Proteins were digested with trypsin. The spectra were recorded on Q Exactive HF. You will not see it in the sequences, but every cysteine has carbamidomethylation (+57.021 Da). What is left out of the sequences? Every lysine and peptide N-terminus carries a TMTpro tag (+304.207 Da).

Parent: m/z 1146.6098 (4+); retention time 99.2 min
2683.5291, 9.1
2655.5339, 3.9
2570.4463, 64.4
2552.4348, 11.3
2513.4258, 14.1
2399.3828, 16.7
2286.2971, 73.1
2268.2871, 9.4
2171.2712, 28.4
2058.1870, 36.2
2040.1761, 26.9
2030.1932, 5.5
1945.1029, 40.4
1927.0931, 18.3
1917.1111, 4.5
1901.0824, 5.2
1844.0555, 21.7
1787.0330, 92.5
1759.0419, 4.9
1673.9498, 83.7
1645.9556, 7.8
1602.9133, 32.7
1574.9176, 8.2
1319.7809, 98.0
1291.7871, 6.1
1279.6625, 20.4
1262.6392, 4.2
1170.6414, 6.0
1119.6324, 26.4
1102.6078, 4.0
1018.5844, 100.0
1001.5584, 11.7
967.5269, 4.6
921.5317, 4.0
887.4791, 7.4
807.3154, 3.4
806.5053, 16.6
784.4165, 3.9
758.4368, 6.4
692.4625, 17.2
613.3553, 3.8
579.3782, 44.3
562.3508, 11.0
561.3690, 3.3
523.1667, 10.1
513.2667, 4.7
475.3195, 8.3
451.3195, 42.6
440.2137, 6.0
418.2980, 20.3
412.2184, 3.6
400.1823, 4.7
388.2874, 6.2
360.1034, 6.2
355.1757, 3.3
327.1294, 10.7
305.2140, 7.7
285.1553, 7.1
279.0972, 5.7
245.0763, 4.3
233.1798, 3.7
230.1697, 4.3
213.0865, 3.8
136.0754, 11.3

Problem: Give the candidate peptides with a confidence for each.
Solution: LGPGEEKPWAIGTLLDINGLYDEDVCTPDNLQK (confident, 99%)

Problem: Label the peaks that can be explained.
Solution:
ion	m/z
y1	451.3195
y2	579.3782
y3	692.4625
y4	806.5053
y5	921.5317
y6	1018.5844
y7	1119.6324
y8	1279.6625
b1	418.2980
b2	475.3195
b5	758.4368
b6	887.4791
b7	1319.7809
b9	1602.9133
b10	1673.9498
b11	1787.0330
b12	1844.0555
b13	1945.1029
b14	2058.1870
b15	2171.2712
b16	2286.2971
b17	2399.3828
b18	2513.4258
b19	2570.4463
b20	2683.5291
y2-H2O	561.3690
y2-NH3	562.3508
y6-NH3	1001.5584
y7-NH3	1102.6078
y8-NH3	1262.6392
b13-H2O	1927.0931
b14-H2O	2040.1761
b16-H2O	2268.2871
b19-H2O	2552.4348
a7	1291.7871
a9	1574.9176
a10	1645.9556
a11	1759.0419
a13	1917.1111
a14	2030.1932
a20	2655.5339
int(PD)	213.0865
int(DE)	245.0763
int(YD)	279.0972
int(ING)	285.1553
int(PDN)	327.1294
int(PWA)	355.1757
int(DED)	360.1034
int(DING)	400.1823
int(PDNL)	440.2137
int(YDED)	523.1667
Imm-Y	136.0754
cleaved tag	305.2140

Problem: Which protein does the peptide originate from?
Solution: Sphingomyelin phosphodiesterase 3 (Smpd3, O35049), residues 536 to 568.